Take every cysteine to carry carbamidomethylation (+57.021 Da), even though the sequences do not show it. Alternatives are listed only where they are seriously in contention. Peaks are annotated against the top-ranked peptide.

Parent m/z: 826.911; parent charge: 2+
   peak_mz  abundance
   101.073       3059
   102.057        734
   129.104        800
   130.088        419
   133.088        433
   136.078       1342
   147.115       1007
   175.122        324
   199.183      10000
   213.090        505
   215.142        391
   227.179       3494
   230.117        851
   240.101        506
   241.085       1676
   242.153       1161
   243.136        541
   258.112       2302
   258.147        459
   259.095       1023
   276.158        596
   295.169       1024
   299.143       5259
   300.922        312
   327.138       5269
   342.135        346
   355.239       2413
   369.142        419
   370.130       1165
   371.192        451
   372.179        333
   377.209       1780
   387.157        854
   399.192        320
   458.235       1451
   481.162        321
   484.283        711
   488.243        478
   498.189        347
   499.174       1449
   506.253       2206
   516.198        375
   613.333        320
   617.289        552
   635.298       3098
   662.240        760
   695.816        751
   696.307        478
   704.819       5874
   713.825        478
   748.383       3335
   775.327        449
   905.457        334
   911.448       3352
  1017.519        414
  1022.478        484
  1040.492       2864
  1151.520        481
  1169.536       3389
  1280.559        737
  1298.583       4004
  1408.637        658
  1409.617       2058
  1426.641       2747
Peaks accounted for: 147.115 is y1 +K, 276.158 is y2 +E, 377.209 is y3 +T, 506.253 is y4 +E, 635.298 is y5 +E, 748.383 is y6 +L, 911.448 is y7 +Y, 1040.492 is y8 +E, 1169.536 is y9 +E, 1298.583 is y10 +E, 1426.641 is y11 +Q, 713.825 is y11^2, 227.179 is b2 +LI, 355.239 is b3 +Q, 484.283 is b4 +E, 613.333 is b5 +E, 129.104 is y1-H2O, 130.088 is y1-NH3, 258.147 is y2-H2O, 488.243 is y4-H2O, 617.289 is y5-H2O, 1022.478 is y8-H2O, 1151.520 is y9-H2O, 1280.559 is y10-H2O, 1408.637 is y11-H2O, 1409.617 is y11-NH3, 704.819 is y11-H2O^2, 199.183 is a2, 215.142 is internal LE-CO, 230.117 is internal QE-CO, 240.101 is internal QE-H2O, 241.085 is internal EE-H2O, 242.153 is internal IQ, 243.136 is internal LE, 258.112 is internal QE, 259.095 is internal EE, 372.179 is internal LEE, 387.157 is internal QEE, 516.198 is internal QEEE, 101.073 is imm. Q, 102.057 is imm. E, 136.078 is imm. Y
Top hit: LIQEEEYLEETEK (prob. 99%)
Modified residues: none | Elemental formula: C72H113N15O29 | Matched intensity: 77% | Source protein: DNA translocase stage III sporulation protein (CKN69_08355, A0A7Z8CYU1) | Protein positions: 208-220 | Protein's organism: Carnobacterium divergens | Observed mass: 1651.807 Da | Order not shown by the fragments: none

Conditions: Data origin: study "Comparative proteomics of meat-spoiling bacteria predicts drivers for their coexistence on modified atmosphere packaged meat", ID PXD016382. Digestion enzyme: trypsin. The measurements used Q Exactive HF-X as the mass spectrometer and HCD for fragmentation.